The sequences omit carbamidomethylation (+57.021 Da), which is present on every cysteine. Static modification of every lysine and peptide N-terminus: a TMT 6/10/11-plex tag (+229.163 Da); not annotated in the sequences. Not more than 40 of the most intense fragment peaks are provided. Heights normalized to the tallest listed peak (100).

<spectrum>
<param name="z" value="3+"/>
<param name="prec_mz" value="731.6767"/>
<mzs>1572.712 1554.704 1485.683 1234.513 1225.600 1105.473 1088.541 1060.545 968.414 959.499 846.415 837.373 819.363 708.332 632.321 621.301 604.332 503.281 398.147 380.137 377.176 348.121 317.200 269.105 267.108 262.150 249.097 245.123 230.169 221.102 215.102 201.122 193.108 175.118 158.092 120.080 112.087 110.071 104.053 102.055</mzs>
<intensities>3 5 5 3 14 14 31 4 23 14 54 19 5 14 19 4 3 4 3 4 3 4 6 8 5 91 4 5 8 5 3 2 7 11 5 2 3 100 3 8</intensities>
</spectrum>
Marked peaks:
102.055  imm(E)
104.053  imm(M)
110.071  imm(H)
112.087  imm(R-NH3)
158.092  y1-NH3
175.118  y1
215.102  int VD
230.169  tag ion
245.123  y2-NH3
249.097  int EH-H2O
262.150  y2
267.108  int EH
269.105  int HM
317.200  b1
348.121  int MES
377.176  y3
380.137  int EHM-H2O
398.147  int EHM
503.281  b2
604.332  a3
621.301  y5
632.321  b3
708.332  y6
819.363  y7-H2O
837.373  y7
846.415  b5
959.499  b6
968.414  y8
1060.545  a7
1088.541  b7
1105.473  y9
1225.600  b8
1234.513  y10
1485.683  b10
1554.704  b11-H2O
1572.712  b11
Peptide: SWEVDLEHMESMIDSR - secure, 99%
Mods: only the fixed ones | Calculated mass: 2192.0081 Da | Error: +0.1 ppm | Protein's organism: Nematostella vectensis | Measured neutral mass: 2192.008 Da

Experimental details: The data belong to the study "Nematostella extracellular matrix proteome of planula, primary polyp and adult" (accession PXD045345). Sample origin: Nematostella vectensis. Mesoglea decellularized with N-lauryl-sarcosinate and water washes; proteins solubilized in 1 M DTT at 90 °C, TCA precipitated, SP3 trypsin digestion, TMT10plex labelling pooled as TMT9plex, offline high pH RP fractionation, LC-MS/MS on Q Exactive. The sample: material: decellularized mesoglea (extracellular matrix). Protein cleavage by trypsin. MS/MS acquired on Q Exactive.